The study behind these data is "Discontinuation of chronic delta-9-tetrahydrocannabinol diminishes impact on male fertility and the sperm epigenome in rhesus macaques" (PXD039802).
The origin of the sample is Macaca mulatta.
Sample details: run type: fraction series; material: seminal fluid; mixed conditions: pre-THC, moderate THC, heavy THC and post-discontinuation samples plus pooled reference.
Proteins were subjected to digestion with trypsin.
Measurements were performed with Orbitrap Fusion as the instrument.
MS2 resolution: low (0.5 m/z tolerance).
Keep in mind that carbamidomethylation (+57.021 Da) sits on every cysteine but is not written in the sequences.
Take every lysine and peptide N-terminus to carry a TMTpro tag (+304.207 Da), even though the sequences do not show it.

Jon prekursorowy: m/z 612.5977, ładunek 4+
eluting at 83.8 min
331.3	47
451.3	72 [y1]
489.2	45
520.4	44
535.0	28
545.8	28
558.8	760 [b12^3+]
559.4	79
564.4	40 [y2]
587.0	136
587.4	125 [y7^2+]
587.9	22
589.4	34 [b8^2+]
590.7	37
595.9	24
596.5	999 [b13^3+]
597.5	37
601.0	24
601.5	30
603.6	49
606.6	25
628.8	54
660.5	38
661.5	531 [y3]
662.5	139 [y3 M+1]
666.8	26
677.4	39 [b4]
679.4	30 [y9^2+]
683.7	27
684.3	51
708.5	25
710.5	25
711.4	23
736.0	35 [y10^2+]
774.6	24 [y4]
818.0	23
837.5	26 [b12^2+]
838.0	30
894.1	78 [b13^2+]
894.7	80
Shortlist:
1) DVTGHYISPFHDIPLK - 0.99
Formula: C102[13C]14H177N23[15N]4O30; Theoretical neutral mass: 2446.3506 Da; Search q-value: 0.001; Neutral mass: 2446.362 Da; Order not fixed by the main ion series: D1-G4, H5-Y6, F10-D12